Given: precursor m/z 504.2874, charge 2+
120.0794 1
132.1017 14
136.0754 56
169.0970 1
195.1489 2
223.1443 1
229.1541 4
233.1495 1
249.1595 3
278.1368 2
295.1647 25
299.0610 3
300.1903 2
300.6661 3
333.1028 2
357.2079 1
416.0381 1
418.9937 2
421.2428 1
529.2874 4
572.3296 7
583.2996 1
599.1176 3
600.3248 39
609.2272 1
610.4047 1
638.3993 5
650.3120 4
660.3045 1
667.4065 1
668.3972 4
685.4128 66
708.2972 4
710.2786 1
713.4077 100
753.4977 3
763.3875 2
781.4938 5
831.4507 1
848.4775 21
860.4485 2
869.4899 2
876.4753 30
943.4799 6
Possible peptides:
#1 RPGAFAIYL - 98%
PTMs: none; Theoretical neutral mass: 1006.5600 Da; Precursor error: +0.2 ppm; Backbone bonds with an ion: 4 of 8; Protein: Ribonucleoside-diphosphate reductase large subunit (RRM1, P23921); Organism: Homo sapiens
Peak assignments: 713.4077 is b7; 685.4128 is a7; 136.0754 is imm. Y; 600.3248 is b6; 876.4753 is b8; 295.1647 is y2; 848.4775 is a8; 132.1017 is y1; 572.3296 is a6; 529.2874 is b5; 300.6661 is b6^2; 357.2079 is b7^2; 120.0794 is imm. F; 583.2996 is b6-17

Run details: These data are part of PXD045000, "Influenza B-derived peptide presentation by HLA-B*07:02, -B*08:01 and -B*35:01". The sample derives from Homo sapiens. Recorded for this sample: strain: C1R.B*07:02; material: B-lymphoblastoid cells; genotype: transfected with HLA-B*07:02; treatment: uninfected; extract: HLA class I peptides immunopurified with W6/32 antibody; fraction: pool 1. Protease treatment was omitted before the peptides were measured. Spectra from Q Exactive.